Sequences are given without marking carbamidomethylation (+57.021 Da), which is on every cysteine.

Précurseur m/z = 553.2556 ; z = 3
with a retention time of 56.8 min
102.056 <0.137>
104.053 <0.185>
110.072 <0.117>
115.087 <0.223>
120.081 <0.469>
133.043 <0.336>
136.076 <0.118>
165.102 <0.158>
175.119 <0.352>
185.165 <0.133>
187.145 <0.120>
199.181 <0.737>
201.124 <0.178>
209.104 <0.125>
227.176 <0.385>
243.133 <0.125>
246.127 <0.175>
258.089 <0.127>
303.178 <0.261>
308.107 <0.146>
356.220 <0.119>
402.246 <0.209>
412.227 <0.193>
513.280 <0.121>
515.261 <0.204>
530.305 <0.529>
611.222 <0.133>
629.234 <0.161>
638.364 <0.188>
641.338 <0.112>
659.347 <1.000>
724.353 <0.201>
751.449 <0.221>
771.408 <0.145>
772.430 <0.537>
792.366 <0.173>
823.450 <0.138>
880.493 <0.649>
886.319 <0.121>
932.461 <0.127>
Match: FCSFSPCIEQVQR
Match probability: 0.99
Modified residues: only the fixed ones | Elemental formula: C71H108N20O22S2 | Precursor mass error: +3.7 ppm | Intensity explained: 51% | Protein: tRNA (adenine(58)-N(1))-methyltransferase catalytic subunit TRMT61A (TRMT61A, Q96FX7) | Protein positions: 203-215 | Taxon: Homo sapiens | Precursor neutral mass: 1656.745 Da | Order not fixed by the main ion series: F1-C2, S3-S5
Assignments: imm E (102.056); imm F (120.081); imm C(cam) (133.043); y1+ (175.119); int IE (243.133); int PC (258.089); y2+ (303.178); b2+ (308.107); y3+ (402.246); y4-NH3+ (513.280); y8++ (515.261); y4+ (530.305); b5+ (629.234); y5-H2O+ (641.338); y5+ (659.347); y6+ (772.430); b7+ (886.319); y7+ (932.461)

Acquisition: Biological source: Homo sapiens. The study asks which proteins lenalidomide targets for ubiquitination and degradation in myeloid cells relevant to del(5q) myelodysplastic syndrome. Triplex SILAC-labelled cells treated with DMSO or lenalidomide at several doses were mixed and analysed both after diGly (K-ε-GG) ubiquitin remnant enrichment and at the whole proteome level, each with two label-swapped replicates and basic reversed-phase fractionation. The sample: extract: whole proteome; method: triplex SILAC (light/medium/heavy), basic reversed-phase fractionation, Q Exactive; silac mix: light DMSO, medium lenalidomide 1 uM, heavy lenalidomide 10 uM; fraction: 09. Peptides were produced with trypsin as the protease. Fragment ions were generated by HCD.